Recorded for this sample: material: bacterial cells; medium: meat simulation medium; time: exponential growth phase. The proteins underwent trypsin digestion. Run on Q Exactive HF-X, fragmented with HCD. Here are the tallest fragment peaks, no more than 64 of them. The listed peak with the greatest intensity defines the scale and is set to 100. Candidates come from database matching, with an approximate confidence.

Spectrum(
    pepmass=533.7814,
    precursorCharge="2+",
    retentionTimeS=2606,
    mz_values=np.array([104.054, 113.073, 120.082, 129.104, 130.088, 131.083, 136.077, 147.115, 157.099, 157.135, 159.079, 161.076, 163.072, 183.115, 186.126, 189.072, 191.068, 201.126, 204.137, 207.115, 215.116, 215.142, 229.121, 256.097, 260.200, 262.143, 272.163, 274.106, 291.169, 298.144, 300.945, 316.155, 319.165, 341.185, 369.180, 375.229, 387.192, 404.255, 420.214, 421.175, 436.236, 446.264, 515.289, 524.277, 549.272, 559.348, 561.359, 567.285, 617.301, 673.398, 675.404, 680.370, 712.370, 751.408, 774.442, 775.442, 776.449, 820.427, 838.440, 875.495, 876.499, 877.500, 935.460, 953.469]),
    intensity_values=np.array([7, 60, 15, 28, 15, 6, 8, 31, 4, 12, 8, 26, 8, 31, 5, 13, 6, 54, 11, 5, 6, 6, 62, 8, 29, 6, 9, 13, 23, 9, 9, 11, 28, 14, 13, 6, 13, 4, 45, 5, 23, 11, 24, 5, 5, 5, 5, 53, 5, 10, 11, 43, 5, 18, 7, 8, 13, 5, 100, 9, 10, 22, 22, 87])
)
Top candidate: IDSALFTGDK [almost certain, 99%]
Mods: none
Molecular formula: C47H75N11O17
Calculated monoisotopic mass: 1065.5342 Da
Precursor error: +13.1 ppm
Share of listed intensity explained: 60%
Bonds covered: 9 of 9
Order not shown by the fragments: none
Fragment annotation:
| m/z | ion |
|---|---|
| 120.082 | F immonium |
| 129.104 | y1-H2O |
| 130.088 | y1-NH3 |
| 131.083 | internal SA-CO |
| 147.115 | y1 |
| 159.079 | internal SA |
| 201.126 | a2 |
| 229.121 | b2 |
| 256.097 | internal DSA-H2O |
| 262.143 | y2 |
| 272.163 | internal SAL |
| 274.106 | internal DSA |
| 298.144 | b3-H2O |
| 316.155 | b3 |
| 319.165 | y3 |
| 369.180 | b4-H2O |
| 387.192 | b4 |
| 420.214 | y4 |
| 421.175 | internal FTGD |
| 549.272 | y5-H2O |
| 567.285 | y5 |
| 680.370 | y6 |
| 751.408 | y7 |
| 820.427 | y8-H2O |
| 838.440 | y8 |
| 935.460 | y9-H2O |
| 953.469 | y9 |
Likely also present: GMTTNLADLK/2 at m/z 532.28, with b2 189.072, y2 260.200, y3 375.229, y4 446.264, y5 559.348, y6 673.398, y7 774.442, y8 875.495